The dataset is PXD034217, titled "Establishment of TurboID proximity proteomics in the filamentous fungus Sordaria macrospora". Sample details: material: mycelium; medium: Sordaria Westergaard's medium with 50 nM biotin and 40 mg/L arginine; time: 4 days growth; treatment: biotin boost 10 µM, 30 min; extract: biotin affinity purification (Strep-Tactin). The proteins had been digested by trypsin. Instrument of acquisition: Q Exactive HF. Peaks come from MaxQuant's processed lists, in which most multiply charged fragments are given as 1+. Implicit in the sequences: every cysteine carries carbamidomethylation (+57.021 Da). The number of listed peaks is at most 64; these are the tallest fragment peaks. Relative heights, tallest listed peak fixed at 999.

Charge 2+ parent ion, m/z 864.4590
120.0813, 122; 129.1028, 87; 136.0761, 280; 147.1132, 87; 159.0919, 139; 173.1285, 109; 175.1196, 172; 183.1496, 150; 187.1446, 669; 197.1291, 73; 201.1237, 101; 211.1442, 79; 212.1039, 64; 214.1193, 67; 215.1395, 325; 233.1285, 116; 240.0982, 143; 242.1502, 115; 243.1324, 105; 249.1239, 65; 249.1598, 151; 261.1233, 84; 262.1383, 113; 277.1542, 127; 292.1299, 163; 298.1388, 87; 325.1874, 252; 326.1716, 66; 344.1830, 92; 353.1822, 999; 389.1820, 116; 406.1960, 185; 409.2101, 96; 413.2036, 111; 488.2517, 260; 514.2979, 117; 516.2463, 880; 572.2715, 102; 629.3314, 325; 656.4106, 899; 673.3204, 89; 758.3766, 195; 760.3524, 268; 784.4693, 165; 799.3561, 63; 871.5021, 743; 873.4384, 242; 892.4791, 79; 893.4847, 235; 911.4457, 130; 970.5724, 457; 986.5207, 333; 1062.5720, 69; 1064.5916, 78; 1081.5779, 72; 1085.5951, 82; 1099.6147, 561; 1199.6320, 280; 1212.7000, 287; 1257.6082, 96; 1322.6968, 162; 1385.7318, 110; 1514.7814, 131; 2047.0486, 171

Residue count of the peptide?
Peptide length = 15 residues.

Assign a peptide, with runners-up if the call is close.
[Gln->pyro-Glu]-QQIYLEVSQPSALLR
Probability correct: 90%

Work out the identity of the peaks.
175.12 y1; 656.41 y6; 784.47 y7; 871.50 y8; 970.57 y9; 1099.61 y10; 1212.70 y11; 240.10 b2; 353.18 b3; 516.25 b4; 629.33 b5; 758.38 b6; 212.10 a2; 325.19 a3; 488.25 a4; 215.14 int LE-CO; 242.15 int QI; 243.13 int LE; 249.16 int IY-CO; 277.15 int IY; 406.20 int YLE; 136.08 immonium Y

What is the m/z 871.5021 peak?
The peak at m/z 871.5021 is y8: the last 8 residues (SQPSALLR), charge 1+.

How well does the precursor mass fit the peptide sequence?
m/z (calc) = 864.4700; error = -12.7 ppm.